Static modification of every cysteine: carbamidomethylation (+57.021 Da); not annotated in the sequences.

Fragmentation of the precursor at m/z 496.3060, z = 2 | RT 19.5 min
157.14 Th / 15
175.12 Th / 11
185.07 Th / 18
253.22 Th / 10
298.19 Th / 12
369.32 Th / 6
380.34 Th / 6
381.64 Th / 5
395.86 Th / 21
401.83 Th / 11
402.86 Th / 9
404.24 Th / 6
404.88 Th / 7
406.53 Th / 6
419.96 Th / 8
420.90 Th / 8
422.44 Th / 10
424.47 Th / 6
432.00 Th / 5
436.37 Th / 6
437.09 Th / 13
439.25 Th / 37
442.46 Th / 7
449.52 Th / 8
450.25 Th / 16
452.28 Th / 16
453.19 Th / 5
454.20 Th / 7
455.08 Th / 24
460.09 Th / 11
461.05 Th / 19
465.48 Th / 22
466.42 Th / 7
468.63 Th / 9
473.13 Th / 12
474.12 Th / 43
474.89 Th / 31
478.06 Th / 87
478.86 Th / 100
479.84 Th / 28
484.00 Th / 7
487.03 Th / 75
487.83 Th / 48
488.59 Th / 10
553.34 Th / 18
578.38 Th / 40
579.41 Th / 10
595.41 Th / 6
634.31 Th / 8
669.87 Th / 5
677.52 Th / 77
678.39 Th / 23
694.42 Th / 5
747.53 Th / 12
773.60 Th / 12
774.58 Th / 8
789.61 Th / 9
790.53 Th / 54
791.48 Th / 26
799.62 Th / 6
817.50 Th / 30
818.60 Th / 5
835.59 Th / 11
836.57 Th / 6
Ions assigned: 175.12 y1, 439.25 y3, 595.41 y4, 694.42 y5, 404.24 y6++, 461.05 y7++, 185.07 b2, 298.19 b3, 553.34 b5, 817.50 b7, 157.14 a2, 369.32 a4, 487.03 p-H2O++, 818.60 b7 isotope
Peptide call: ALIVRYTR - high
Mods: none; Chemical formula: C45H78N14O11; Calculated monoisotopic mass: 990.5974 Da; Mass error: -0.0 ppm; Bonds covered: 6 of 7; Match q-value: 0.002; Source protein: Albumin (ALB, P02769); Location: 429-436; Organism: Bos taurus

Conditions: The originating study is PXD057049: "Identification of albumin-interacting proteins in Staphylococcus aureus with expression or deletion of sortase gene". Source organism: Staphylococcus aureus. The sample: genotype: wild type; treatment: albumin bait; extract: albumin pull-down. Digestion enzyme: trypsin. Which instrument and fragmentation? LTQ Orbitrap Elite and CID. Fragment tolerance: 0.5 m/z.